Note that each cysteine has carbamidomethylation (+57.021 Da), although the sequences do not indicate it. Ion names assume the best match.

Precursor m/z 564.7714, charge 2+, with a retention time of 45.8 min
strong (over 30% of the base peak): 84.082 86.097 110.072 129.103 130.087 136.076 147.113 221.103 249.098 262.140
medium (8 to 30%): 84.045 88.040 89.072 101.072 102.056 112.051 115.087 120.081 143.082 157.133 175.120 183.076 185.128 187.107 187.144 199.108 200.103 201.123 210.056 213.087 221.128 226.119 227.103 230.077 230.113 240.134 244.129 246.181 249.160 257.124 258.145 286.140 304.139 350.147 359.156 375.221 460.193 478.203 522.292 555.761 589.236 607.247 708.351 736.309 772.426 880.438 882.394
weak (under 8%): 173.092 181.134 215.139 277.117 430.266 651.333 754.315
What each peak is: 147.113 = y1, 262.140 = y2, 375.221 = y3, 522.292 = y4, 651.333 = y5, 880.438 = y7, 249.098 = b2, 350.147 = b3, 478.203 = b4, 607.247 = b5, 754.315 = b6, 129.103 = y1-18, 130.087 = y1-17, 244.129 = y2-18, 460.193 = b4-18, 589.236 = b5-18, 736.309 = b6-18, 84.045 = a1, 221.103 = a2, 555.761 = p-18^2+, 230.113 = int TQ, 277.117 = int EF, 359.156 = int TQE, 84.082 = imm K-17, 86.097 = imm L/I, 88.040 = imm D, 101.072 = imm Q, 102.056 = imm E, 110.072 = imm H, 120.081 = imm F
Peptide matches:
  (-17.03)-QHTQEFIDK (prob. 0.99)
Mods: cyclisation to pyroglutamate on the N-terminus
Chemical formula: C50H73N13O17
Bonds covered: 7 of 8
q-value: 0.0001
Protein match: ABC transporter domain-containing protein (abcf-3, Q20306)

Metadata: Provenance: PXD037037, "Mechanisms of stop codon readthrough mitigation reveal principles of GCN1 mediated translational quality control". The study's record names Caenorhabditis elegans and Homo sapiens. Protease for the digest: trypsin. Fragment spectra were generated by HCD and measured on Q Exactive HF.